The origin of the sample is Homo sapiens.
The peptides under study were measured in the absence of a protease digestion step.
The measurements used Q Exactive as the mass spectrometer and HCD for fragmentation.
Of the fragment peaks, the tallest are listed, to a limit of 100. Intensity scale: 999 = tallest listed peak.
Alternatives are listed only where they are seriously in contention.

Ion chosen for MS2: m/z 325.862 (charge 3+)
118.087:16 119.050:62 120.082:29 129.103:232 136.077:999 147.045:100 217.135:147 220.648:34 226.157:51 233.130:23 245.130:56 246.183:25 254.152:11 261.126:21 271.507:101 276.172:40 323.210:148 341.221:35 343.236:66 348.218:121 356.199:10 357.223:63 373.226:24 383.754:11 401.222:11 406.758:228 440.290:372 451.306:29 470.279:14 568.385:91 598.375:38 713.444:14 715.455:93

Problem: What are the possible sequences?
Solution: YPFKPPKV - 99%

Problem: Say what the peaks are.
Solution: 118.087 = y1 | 246.183 = y2 | 343.236 = y3 | 440.290 = y4 | 220.648 = y4++ | 568.385 = y5 | 715.455 = y6 | 406.758 = y7++ | 271.507 = y7+++ | 261.126 = b2 | 233.130 = a2 | 217.135 = internal-PF-CO | 226.157 = internal-KP | 245.130 = internal-PF | 276.172 = internal-FK | 323.210 = internal-KPP | 373.226 = internal-PFK | 451.306 = internal-KPPK | 470.279 = internal-PFKP | 120.082 = Imm-F | 136.077 = Imm-Y